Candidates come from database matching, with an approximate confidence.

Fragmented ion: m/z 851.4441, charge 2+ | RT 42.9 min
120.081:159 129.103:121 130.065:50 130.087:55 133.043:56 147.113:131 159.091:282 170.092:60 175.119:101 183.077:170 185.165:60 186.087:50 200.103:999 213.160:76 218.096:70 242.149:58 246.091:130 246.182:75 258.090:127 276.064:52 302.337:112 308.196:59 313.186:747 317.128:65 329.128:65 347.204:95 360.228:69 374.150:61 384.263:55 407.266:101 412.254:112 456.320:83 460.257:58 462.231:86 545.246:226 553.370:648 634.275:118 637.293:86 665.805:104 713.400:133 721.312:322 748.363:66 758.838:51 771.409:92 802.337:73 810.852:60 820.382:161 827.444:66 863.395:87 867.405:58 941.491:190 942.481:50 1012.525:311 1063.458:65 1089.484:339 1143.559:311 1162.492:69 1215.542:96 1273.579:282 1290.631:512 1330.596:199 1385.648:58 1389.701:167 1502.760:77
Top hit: AQLVFMANNC(cam)PPLVK, probability 99%
Mass error: -0.3 ppm | Backbone bonds with an ion: 12 of 14 | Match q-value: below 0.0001 | Organism: Giardia duodenalis | Order taken from the database: A1-Q2, P12-L13
Assigned peaks: 147.113 y1 +K, 246.182 y2 +V, 456.320 y4 +PL, 553.370 y5 +P, 713.400 y6 +C(cam), 827.444 y7 +N, 941.491 y8 +N, 1012.525 y9 +A, 1143.559 y10 +M, 1290.631 y11 +F, 1389.701 y12 +V, 200.103 b2 +AQ, 313.186 b3 +L, 412.254 b4 +V, 129.103 y1-18, 130.087 y1-17, 183.077 b2-17, 384.263 a4, 185.165 internal-LV-28, 186.087 internal-AN, 213.160 internal-LV, 242.149 internal-QL, 258.090 internal-C(cam)P, 308.196 internal-PPL, 317.128 internal-MAN, 360.228 internal-LVF, 407.266 internal-PPLV, 120.081 Imm-F, 133.043 Imm-C(cam)
Likely co-fragmented peptide: VSWGPSPEDMDDIVR [z=2] - 175.119 y1, 748.363 y6, 863.395 y7, 1089.484 y9, 1273.579 y11, 1330.596 y12

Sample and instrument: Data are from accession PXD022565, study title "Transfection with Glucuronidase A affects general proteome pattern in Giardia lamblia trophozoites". Sample: Giardia duodenalis assemblage B. The protease here was trypsin. The fragmentation method was HCD, and the measurements were made on Q Exactive HF.